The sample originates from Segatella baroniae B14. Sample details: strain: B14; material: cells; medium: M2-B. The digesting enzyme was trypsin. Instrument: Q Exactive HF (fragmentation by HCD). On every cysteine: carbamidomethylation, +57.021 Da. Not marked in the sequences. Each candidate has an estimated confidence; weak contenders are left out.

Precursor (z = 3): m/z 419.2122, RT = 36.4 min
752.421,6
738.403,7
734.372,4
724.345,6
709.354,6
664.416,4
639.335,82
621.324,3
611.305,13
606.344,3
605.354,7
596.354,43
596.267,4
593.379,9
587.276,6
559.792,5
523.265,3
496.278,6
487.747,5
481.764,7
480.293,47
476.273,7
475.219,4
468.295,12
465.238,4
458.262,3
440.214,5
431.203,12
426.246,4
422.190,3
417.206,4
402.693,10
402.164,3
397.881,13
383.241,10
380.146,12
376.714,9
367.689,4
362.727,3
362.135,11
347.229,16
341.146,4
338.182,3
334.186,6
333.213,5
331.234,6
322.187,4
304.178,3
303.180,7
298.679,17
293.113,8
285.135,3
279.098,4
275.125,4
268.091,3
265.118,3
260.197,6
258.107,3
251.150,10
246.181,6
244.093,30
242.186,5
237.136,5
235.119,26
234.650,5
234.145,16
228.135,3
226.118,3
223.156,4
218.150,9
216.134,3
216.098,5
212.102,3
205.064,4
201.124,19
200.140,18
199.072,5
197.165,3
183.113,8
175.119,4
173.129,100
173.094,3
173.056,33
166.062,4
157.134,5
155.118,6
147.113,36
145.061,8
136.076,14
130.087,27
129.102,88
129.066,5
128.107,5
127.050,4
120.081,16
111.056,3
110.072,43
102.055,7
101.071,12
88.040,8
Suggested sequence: M(ox)GAEVFHHLAK, probability 99%
Chemical formula: C56H86N16O15S
Monoisotopic mass: 1254.6179 Da
Error: -2.5 ppm
Bonds covered: 8 of 10
From protein: Enolase (eno, D8E0G3)
Residues: 180-190
Taxon: Segatella baroniae
Residues the ladder does not order: M1-G2, A3-E4
Peak labels: 129.102: y1-H2O, 110.072: Imm-H, 147.113: y1, 130.087: y1-NH3, 201.124: y2-NH3, 200.140: y2-H2O, 120.081: Imm-F, 397.881: precursor-CH4SO 3+, 468.295: y4, 376.714: y6 2+, 218.150: y2, 481.764: y8-H2O 2+, 605.354: y5, 303.180: y5 2+, 102.055: Imm-E, 331.234: y3, 724.345: b7-CH4SO, 752.421: y6, 440.214: b5-CH4SO, 234.650: y4 2+, 205.064: b2, 426.246: y7 2+, 341.146: b4-CH4SO, 212.102: b3-CH4SO